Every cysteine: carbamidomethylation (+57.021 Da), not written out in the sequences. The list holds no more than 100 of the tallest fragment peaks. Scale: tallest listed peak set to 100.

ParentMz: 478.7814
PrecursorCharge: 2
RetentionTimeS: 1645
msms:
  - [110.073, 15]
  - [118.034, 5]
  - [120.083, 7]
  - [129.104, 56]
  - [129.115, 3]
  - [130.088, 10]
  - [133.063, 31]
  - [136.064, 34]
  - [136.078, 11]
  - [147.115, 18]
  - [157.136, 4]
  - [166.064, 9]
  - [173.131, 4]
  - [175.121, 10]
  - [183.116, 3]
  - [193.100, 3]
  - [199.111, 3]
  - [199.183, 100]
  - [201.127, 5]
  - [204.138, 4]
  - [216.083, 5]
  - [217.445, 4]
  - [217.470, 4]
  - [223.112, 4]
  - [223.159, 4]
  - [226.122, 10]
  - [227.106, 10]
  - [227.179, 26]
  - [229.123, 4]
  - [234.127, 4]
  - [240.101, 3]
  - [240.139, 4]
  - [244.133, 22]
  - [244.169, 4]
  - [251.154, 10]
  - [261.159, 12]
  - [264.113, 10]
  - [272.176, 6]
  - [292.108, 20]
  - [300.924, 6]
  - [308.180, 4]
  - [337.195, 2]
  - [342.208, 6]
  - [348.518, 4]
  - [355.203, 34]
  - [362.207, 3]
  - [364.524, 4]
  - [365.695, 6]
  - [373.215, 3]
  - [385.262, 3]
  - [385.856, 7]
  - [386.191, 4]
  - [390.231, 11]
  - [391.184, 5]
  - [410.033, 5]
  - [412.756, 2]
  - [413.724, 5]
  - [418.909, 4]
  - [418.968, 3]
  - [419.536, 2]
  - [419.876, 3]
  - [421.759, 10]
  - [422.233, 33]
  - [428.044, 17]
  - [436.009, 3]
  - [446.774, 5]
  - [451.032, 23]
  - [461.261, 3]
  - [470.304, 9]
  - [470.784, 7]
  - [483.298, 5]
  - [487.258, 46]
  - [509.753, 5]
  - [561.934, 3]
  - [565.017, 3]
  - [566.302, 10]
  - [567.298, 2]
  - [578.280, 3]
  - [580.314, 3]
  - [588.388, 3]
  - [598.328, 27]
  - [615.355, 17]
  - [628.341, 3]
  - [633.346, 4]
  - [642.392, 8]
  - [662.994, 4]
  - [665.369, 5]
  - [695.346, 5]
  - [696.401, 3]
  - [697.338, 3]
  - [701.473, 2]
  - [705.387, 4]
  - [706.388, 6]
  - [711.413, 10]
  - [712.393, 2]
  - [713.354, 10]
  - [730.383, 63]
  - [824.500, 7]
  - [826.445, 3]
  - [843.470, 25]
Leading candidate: LLDKPEKN
Estimated confidence: 98%
Modified residues: none
Molecular formula: C42H73N11O14
Precursor error: +15.0 ppm
Share of listed intensity explained: 50%
Protein's organism: Brochothrix thermosphacta
Neutral mass: 955.548 Da
Order not fixed by the main ion series: P5-E6
Peak identities: y1 133.063, y2 261.159, y4 487.258, y4(2+) 244.133, y5 615.355, y5(2+) 308.180, y6 730.383, y6(2+) 365.695, y7 843.470, y7(2+) 422.233, b2 227.179, b3 342.208, b4 470.304, b6 696.401, b7 824.500, b7(2+) 412.756, y5-NH3 598.328, y6-NH3 713.354, y7-NH3 826.445, y7-NH3(2+) 413.724, a2 199.183, int PE-CO 199.111, int LD-CO 201.127, int PE 227.106, int LD 229.123, int KPE 355.203, int KPEK 483.298

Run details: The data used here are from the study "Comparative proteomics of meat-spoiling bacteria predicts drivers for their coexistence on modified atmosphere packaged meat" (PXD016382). Sample details: material: bacterial cells; medium: meat simulation medium; time: exponential growth phase. Enzyme: trypsin. MS/MS on Q Exactive HF-X, fragmentation by HCD.